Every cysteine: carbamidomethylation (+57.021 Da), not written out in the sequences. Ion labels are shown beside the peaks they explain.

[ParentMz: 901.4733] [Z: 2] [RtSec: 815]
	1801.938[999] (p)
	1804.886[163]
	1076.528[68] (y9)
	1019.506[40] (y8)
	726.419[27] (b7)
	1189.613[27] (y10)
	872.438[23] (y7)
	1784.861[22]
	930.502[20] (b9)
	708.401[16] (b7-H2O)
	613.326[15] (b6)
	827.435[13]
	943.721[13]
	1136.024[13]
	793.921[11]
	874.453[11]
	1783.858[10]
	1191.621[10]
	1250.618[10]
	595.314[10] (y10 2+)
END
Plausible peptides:
#1 AQQATLLGFPHYAAWK (fairly confident)
Formula: C86H124N22O21
Calculated monoisotopic mass: 1800.9311 Da
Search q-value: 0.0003
From protein: Dipeptidyl carboxypeptidase (dcp, P24171)
Precursor neutral mass: 1800.932 Da
Order taken from the database: A1-L6, P10-K16

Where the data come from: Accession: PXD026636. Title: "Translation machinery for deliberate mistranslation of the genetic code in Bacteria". Derived from Escherichia coli. Recorded for this sample: material: affinity-purified GFP-mCherry reporter protein; extract: trypsin and chymotrypsin digest. Digestion was done with trypsin. Instrument of acquisition: timsTOF Pro.